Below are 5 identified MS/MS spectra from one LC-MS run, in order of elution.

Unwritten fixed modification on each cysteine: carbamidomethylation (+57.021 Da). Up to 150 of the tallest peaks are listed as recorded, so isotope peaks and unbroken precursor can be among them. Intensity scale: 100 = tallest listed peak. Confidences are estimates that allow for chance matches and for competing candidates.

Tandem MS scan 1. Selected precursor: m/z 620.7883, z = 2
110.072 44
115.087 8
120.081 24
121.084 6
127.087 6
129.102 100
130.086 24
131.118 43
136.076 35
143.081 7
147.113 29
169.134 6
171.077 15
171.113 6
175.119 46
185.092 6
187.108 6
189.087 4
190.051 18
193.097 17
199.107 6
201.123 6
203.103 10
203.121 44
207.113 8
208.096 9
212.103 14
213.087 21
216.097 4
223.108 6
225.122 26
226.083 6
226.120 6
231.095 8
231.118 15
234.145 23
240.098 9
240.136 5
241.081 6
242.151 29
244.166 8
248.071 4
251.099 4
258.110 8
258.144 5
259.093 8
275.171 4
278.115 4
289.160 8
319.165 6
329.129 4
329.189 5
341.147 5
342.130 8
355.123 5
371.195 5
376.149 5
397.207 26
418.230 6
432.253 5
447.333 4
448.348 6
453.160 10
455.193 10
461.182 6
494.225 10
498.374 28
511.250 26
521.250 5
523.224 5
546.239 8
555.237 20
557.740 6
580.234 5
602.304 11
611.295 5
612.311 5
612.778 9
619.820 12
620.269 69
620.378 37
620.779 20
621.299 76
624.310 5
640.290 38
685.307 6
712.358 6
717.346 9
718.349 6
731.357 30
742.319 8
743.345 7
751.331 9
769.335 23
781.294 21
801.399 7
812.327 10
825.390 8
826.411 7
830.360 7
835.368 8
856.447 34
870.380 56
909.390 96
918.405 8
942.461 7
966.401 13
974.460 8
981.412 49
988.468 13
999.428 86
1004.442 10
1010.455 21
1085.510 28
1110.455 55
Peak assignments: y1 +K (147.113), y2 +S (234.145), y3 +Y (397.207), y4 +N (511.250), y5 +E (640.290), y6 +E (769.335), y7 +T (870.380), y8 +E (999.428), b2 +IQ (242.151), b3 +E (371.195), y1-H2O (129.102), y1-NH3 (130.086), y4-NH3 (494.225), y6-H2O (751.331), y8-H2O (981.412), y9-NH3 (1110.455), y9-H2O++ (555.237), b2-NH3 (225.122), imm(Y) (136.076)
Best candidate: IQETEENYSK
Estimated probability: 0.99
Chemical formula: C52H81N13O22; Explained intensity: 35%; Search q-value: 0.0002; From protein: leucine--tRNA ligase (LOC412282, A0A7M7TFB6); Protein positions: 803-812; Neutral mass: 1239.562 Da

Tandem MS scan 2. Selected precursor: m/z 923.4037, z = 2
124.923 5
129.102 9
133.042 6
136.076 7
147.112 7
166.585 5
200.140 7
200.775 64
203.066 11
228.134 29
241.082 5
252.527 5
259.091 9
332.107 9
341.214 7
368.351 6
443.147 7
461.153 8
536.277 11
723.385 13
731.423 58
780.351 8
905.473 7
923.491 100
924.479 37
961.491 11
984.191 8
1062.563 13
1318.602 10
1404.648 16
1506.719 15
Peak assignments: y1 +K (147.112), y7 (731.423), y10 +TTE (1062.563), b2 +SD (203.066), b3 +E (332.107), b4 +E (461.153), y1-H2O (129.102), imm(C(cam)) (133.042), imm(Y) (136.076)
Best candidate: SDEEYCTTEPSSLSLK
Estimated probability: 0.90
Chemical formula: C76H120N18O33S; Explained intensity: 25%; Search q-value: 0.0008; From protein: Basement membrane-specific heparan sulfate proteoglycan core protein isoform X32 (LOC409722, A0A7M7MMJ1); Protein positions: 826-841; Neutral mass: 1844.793 Da

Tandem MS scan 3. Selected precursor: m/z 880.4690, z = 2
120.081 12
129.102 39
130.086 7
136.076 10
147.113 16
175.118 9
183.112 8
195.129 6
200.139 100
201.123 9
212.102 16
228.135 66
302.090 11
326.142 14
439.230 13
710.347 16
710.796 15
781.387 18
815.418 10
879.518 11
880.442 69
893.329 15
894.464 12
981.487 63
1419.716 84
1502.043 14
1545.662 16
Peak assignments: y1 +K (147.113), y6 (710.347), y7 +A (781.387), y8 +I (894.464), y9 +S (981.487), y13 (1419.716), b2 +NI (228.135), y1-H2O (129.102), y1-NH3 (130.086), y8-NH3++ (439.230), a2 (200.139), int(IS-H2O) (183.112), int(IS) (201.123), int(PN) (212.102), imm(Y) (136.076)
Best candidate: NILPNNISIAGQNTYK
Estimated probability: 0.90
Chemical formula: C77H126N22O25; Explained intensity: 70%; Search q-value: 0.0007; From protein: Triosephosphate isomerase (Tpi, A4ZXC4); Protein positions: 52-67; Neutral mass: 1758.923 Da

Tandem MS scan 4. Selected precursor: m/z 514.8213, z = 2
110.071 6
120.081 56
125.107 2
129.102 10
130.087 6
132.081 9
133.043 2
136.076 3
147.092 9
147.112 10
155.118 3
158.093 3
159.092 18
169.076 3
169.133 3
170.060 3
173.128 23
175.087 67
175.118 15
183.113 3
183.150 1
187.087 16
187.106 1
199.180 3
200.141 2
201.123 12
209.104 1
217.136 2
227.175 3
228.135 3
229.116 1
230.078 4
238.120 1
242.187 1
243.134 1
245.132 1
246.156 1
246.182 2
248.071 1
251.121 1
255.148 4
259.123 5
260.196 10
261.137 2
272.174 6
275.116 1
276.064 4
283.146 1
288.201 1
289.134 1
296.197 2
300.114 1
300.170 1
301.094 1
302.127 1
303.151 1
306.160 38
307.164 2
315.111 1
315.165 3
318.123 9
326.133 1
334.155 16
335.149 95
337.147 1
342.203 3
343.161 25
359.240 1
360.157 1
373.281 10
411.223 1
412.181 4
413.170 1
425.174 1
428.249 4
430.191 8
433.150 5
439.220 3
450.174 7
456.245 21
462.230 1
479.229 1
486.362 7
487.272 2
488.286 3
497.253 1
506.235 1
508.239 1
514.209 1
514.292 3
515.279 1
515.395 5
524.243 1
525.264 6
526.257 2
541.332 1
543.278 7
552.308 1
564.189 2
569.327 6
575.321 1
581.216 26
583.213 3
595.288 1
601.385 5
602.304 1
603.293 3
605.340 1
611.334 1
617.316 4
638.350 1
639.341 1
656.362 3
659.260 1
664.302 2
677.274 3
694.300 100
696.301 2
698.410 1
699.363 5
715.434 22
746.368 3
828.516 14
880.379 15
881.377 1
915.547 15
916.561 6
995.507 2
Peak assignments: y1 +K (147.112), y2 +I (260.196), y3 +I (373.281), y4 +I (486.362), y5 +D (601.385), y6 +N (715.434), y7 +I (828.516), y8 +S (915.547), b2 +LS (201.123), b4 +IN (428.249), b5 +D (543.278), b6 +I (656.362), y1-H2O (129.102), y1-NH3 (130.087), y2-H2O (242.187), y6-NH3 (698.410), b2-H2O (183.113), b3-H2O (296.197), b4-NH3 (411.223), b5-H2O (525.264), b5-NH3 (526.257), b6-H2O (638.350), b6-NH3 (639.341), a2 (173.128), a5 (515.279)
Best candidate: LSINDIIIK
Estimated probability: 0.99
Chemical formula: C47H85N11O14; Explained intensity: 20%; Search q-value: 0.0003; From protein: Acetyltransferase component of pyruvate dehydrogenase complex (LOC100576646, A0A7M7MQF4); Protein positions: 330-338; Neutral mass: 1027.628 Da
Likely interfering peptide: FWLMDCR, charge 2, m/z 514.23; its peaks: y1 (175.118), b2 (334.155), y2 (335.149), y3 (450.174), y4 (581.216), y5 (694.300), y6 (880.379)

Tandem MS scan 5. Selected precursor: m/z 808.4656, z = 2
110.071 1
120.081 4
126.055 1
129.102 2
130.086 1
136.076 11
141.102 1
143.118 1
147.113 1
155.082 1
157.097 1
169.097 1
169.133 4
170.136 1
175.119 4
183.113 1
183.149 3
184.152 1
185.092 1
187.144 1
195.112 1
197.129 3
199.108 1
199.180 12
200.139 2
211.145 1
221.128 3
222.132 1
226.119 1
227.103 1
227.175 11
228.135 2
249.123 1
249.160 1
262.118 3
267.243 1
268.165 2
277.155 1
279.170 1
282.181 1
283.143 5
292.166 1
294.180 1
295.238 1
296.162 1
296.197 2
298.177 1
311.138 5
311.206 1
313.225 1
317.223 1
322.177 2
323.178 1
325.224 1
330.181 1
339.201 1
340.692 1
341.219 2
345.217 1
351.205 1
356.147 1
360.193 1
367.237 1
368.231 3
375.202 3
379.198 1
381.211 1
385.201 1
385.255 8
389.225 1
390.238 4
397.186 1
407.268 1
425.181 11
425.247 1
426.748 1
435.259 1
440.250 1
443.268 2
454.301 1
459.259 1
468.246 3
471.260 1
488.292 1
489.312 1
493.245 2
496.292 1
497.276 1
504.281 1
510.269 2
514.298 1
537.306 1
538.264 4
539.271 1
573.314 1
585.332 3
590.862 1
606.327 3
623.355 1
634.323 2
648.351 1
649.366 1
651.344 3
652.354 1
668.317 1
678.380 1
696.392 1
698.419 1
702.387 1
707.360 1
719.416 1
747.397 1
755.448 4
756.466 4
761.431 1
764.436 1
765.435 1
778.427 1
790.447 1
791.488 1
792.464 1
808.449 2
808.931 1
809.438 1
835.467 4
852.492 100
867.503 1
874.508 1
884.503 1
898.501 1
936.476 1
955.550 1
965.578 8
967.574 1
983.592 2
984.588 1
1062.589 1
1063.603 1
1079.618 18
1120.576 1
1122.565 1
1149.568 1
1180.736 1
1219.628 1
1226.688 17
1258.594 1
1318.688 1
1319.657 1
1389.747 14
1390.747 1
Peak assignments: y1 +R (175.119), y3 +PI (385.255), y4 +E (514.298), y5 +A (585.332), y6 +L (698.419), y7 +G (755.448), y8 +P (852.492), y8++ (426.748), y9 +I (965.578), y10 +N (1079.618), y11 +F (1226.688), y12 +Y (1389.747), b2 +LI (227.175), b3 +Y (390.238), b4 +F (537.306), b5 +N (651.344), b6 +I (764.436), y3-NH3 (368.231), y4-H2O (496.292), y4-NH3 (497.276), y8-NH3 (835.467), y10-NH3 (1062.589), b5-NH3 (634.323), a2 (199.180), a5 (623.355), int(PG) (155.082), int(IP-CO) (183.149), int(EP-CO) (199.108), int(NI-CO) (200.139), int(IP) (211.145), int(EP) (227.103), int(NI) (228.135), int(IY-CO) (249.160), int(FN) (262.118), int(IPG) (268.165), int(IY) (277.155), int(YF-CO) (283.143), int(YF) (311.138), int(PGLA) (339.201), int(FNI) (375.202), int(YFN) (425.181), int(PGLAE) (468.246), int(IYFN) (538.264), imm(F) (120.081), imm(Y) (136.076), int(IP-CO) isotope (184.152), int(IYFN) isotope (539.271), b6 isotope (765.435), y12 isotope (1390.747)
Best candidate: LIYFNIPGLAEPIR
Estimated probability: 0.99
Chemical formula: C78H122N18O19; Explained intensity: 78%; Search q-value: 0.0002; From protein: glutathione transferase (GstS1, C3VMN1); Protein positions: 6-19; Neutral mass: 1614.917 Da

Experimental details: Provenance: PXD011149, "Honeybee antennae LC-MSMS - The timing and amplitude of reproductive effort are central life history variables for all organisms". The specimen is from Apis mellifera. Enzyme used for proteolysis: trypsin. The peptides were measured on Q Exactive.